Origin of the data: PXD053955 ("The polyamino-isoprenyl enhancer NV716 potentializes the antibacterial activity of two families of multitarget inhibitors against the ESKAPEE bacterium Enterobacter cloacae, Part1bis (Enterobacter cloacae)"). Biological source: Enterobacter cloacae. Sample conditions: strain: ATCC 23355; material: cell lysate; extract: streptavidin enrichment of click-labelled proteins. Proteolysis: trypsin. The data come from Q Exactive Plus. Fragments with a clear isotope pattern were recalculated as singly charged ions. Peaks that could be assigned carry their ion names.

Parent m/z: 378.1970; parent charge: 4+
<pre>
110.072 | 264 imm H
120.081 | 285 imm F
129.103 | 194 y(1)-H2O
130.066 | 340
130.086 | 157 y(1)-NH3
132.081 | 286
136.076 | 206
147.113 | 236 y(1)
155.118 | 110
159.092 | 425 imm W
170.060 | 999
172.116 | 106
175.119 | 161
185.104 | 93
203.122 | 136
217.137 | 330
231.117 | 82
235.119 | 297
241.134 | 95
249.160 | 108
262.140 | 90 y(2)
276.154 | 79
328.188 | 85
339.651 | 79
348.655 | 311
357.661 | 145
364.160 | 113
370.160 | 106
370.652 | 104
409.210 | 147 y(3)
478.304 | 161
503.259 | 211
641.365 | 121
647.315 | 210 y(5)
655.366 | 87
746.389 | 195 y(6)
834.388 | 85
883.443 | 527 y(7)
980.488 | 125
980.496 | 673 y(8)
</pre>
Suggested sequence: WVMIPHVTHFDK (very strong, 99%)
Chemical formula: C72H104N18O16S
Matched intensity: 40%
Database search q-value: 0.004
Cleavage: one end was not made by the enzyme
Order taken from the database: W1-I4, T8-H9